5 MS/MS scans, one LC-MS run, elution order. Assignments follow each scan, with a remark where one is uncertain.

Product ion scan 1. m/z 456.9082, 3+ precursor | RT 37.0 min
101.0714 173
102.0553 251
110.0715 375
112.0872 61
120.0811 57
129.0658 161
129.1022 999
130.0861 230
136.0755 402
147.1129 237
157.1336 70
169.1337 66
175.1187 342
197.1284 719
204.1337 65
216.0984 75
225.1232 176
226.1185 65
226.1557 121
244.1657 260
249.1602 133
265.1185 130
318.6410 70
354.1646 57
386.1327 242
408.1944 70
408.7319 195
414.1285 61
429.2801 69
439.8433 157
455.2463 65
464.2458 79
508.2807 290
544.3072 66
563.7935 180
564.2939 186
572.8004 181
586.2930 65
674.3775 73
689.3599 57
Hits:
1) [Gln->pyro-Glu]-QIEAQGSKDGKPK 0.99
Chemical formula: C58H97N17O21 | Organism: Homo sapiens
Annotation:
mz,ion
147.1129,y1
244.1657,y2
429.2801,y4
544.3072,y5
408.7319,y8^2
508.2807,y10^2
572.8004,y11^2
225.1232,b2
354.1646,b3
129.1022,y1-18
130.0861,y1-17
226.1557,y2-18
464.2458,y9-17^2
563.7935,y11-18^2
564.2939,y11-17^2
197.1284,a2
101.0714,immonium Q
102.0553,immonium E

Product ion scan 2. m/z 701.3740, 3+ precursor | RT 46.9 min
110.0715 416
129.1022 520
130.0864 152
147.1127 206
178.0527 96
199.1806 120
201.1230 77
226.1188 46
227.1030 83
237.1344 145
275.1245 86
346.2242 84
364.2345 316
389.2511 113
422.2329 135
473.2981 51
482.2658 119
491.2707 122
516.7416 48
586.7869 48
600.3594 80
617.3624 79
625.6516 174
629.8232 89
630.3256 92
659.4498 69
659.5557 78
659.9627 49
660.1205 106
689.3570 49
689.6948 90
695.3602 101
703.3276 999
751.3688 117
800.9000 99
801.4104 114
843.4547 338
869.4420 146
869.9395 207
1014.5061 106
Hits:
1) LLHHVTEEKGNPEIDNKK selected as M+1 0.90
Chemical formula: C91H149N27O30 | Organism: Homo sapiens
Annotation:
mz,ion
147.1127,y1
389.2511,y3
617.3624,y5
843.4547,y7
422.2329,y7^2
1014.5061,y9
751.3688,y13^2
800.9000,y14^2
869.4420,y15^2
625.6516,y16^3
364.2345,b3
600.3594,b5
629.8232,b11^2
129.1022,y1-18
130.0864,y1-17
346.2242,b3-18
199.1806,a2
695.3602,prec-17^3
201.1230,internal VT
227.1030,internal PE
237.1344,internal HV
275.1245,internal HH
110.0715,immonium H
630.3256,b11^2 M+1
869.9395,y15^2 M+1

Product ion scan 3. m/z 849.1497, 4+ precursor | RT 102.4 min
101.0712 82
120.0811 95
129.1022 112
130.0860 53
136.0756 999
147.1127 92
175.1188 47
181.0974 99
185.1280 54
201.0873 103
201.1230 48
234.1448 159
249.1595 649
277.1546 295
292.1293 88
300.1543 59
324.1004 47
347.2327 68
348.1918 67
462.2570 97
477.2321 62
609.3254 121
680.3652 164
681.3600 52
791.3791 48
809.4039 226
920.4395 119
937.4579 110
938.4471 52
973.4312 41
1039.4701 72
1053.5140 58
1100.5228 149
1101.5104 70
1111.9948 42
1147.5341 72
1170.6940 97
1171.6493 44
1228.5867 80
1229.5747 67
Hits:
1) YLAEVAC[Carbamidomethyl]GDDRKQTIDNSQGAYQEAFDISK selected as M+1 0.50
2) YLAEVAC[Carbamidomethyl]GDDRKQTIDN[Deamidated]SQGAYQEAFDISK 0.20
3) YLAEVAC[Carbamidomethyl]GDDRKQ[Deamidated]TIDNSQGAYQEAFDISK 0.10
4) YLAEVAC[Carbamidomethyl]GDDRKQTIDNSQ[Deamidated]GAYQEAFDISK 0.10
Organism: Homo sapiens
Annotation, assuming the first:
mz,ion
147.1127,y1
234.1448,y2
347.2327,y3
462.2570,y4
609.3254,y5
680.3652,y6
809.4039,y7
937.4579,y8
1100.5228,y9
1228.5867,y11
1039.4701,y28^3
277.1546,b2
348.1918,b3
477.2321,b4
129.1022,y1-18
130.0860,y1-17
920.4395,y8-17
249.1595,a2
185.1280,internal LA
201.0873,internal AE
201.1230,internal IS
292.1293,internal YQ
300.1543,internal AEV
101.0712,immonium Q
120.0811,immonium F
136.0756,immonium Y

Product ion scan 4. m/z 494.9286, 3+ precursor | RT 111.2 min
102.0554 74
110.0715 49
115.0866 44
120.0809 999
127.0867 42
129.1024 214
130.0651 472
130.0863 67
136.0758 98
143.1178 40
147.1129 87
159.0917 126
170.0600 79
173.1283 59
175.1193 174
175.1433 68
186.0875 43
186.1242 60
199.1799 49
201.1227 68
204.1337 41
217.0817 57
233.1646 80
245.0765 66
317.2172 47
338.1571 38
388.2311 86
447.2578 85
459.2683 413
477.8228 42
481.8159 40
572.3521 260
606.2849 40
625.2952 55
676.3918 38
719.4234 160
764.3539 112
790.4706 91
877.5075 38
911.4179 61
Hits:
1) KTNN[Deamidated]FSAFLANVR 0.50
2) KTN[Deamidated]NFSAFLANVR 0.50
Organism: Homo sapiens
Annotation, assuming the first:
mz,ion
175.1193,y1
388.2311,y3
459.2683,y4
572.3521,y5
719.4234,y6
790.4706,y7
606.2849,b5
764.3539,b7
911.4179,b8
338.1571,b6-18^2
186.0875,internal AN
120.0809,immonium F

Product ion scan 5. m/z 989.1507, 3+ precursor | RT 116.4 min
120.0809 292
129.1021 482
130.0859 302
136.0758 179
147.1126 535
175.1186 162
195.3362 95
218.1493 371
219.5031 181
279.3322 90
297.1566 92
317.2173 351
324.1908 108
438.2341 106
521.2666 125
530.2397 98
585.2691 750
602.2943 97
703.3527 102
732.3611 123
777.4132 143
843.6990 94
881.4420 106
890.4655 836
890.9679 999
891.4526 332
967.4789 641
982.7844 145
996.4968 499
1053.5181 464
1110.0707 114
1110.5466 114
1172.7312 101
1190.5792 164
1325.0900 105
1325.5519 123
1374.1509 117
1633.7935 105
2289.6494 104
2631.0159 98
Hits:
1) QLVN[Deamidated]MC[Carbamidomethyl]INPDPEKRPDVTYVYDVAK 0.45
2) QLVNMC[Carbamidomethyl]INPDPEKRPDVTYVYDVAK selected as M+1 0.15
3) QLVNMC[Carbamidomethyl]IN[Deamidated]PDPEKRPDVTYVYDVAK 0.15
4) Q[Deamidated]LVNMC[Carbamidomethyl]INPDPEKRPDVTYVYDVAK 0.15
Organism: Homo sapiens
Annotation, assuming the first:
mz,ion
147.1126,y1
218.1493,y2
317.2173,y3
777.4132,y13^2
890.4655,y15^2
996.4968,y17^2
1053.5181,y18^2
1110.0707,y19^2
129.1021,y1-18
130.0859,y1-17
324.1908,b3-17
438.2341,b4-18
136.0758,immonium Y
890.9679,y15^2 M+1

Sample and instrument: The sample was sourced from Homo sapiens. Recorded for this sample: strain: primary erythroid progenitor (CFU-E) cells; material: whole cell lysate; clinical group: healthy donor; treatment: unstimulated, growth factor deprived; method: label-free LC-MS/MS, Q Exactive. The proteins underwent trypsin digestion. How were the ions fragmented? By HCD.